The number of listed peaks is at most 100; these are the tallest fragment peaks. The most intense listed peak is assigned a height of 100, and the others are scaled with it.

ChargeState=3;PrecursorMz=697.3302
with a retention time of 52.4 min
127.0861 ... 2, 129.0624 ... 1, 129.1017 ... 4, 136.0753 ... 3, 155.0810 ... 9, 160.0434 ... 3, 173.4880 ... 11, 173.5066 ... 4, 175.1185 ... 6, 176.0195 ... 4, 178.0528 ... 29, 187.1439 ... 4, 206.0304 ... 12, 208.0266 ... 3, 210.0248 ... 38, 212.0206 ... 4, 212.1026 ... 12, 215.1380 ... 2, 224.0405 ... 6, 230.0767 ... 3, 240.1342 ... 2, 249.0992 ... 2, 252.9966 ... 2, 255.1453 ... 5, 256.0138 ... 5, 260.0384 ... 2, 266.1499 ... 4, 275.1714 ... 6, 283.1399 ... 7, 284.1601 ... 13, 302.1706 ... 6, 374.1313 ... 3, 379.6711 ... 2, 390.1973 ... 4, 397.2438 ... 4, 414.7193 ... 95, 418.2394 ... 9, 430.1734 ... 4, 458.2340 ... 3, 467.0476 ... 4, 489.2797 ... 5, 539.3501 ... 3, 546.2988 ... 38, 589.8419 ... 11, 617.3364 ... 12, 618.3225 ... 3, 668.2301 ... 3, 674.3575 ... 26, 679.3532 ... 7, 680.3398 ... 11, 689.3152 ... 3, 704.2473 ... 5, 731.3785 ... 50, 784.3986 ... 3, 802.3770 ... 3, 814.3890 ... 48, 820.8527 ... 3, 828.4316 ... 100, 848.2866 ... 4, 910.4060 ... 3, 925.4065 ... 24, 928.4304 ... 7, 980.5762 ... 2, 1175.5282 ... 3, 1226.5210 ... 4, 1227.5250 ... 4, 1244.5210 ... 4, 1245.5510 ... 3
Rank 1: LSTLGSGGESGGDGSPGGAGATAAR
Confidence in the match: 0.90
Modified residues: none
Error: +0.7 ppm
Intensity explained: 56%
Cleavages seen: 10 of 24
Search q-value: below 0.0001
From protein: Membrane-associated progesterone receptor component 2 (Pgrmc2, Q80UU9)
Residues the ladder does not order: L1-T3, L4-G14, T22-A24
Matched peaks:
mz,ion
127.0861,int PG-CO
155.0810,int PG
175.1185,y1
187.1439,int TL-CO
212.1026,int PGG
215.1380,int TL
230.0767,int GGD
283.1399,int PGGA
284.1601,b3-H2O
302.1706,b3
397.2438,b4-H2O
414.7193,y10++
418.2394,y4
458.2340,y11++
489.2797,y5
546.2988,y6
617.3364,y7
674.3575,y8
731.3785,y9
828.4316,y10
928.4304,b11-H2O

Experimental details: Organism of origin: Mus musculus. Protein digestion was performed with trypsin. Acquisition details: instrument Orbitrap Fusion Lumos, fragmentation HCD.